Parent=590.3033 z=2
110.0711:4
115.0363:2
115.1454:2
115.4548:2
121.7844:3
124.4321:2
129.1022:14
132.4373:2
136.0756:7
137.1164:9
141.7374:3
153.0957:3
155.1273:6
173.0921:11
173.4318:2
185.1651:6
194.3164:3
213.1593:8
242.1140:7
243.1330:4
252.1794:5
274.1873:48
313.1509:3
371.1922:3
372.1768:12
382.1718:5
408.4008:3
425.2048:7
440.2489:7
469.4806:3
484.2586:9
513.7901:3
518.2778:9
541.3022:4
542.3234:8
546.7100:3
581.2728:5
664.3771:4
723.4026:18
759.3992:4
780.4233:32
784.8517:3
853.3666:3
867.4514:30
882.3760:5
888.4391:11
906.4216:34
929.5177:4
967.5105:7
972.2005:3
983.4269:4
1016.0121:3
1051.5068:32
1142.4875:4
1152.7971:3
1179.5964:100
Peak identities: 440.2489: y4 | 723.4026: y7 +PSV | 780.4233: y8 +G | 867.4514: y9 +S | 518.2778: y11^2+ +PA | 242.1140: b3 +SGP | 313.1509: b4 +A | 382.1718: b5-H2O | 1179.5964: p
Top hit: SGPASGPSVPTGR[+10.0083]
How sure: 99%
Calculated monoisotopic mass: 1178.5919 Da | Error: +0.1 ppm | Organism: Homo sapiens | Residues the ladder does not order: S1-G2, P7-V9, P10-R13

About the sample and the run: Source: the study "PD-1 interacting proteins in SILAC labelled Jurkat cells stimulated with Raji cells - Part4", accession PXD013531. Species of origin: Homo sapiens. Enzymatic digestion was performed using trypsin. Instrument of acquisition: Orbitrap Fusion Lumos. Fragments with a clear isotope pattern were recalculated as singly charged ions.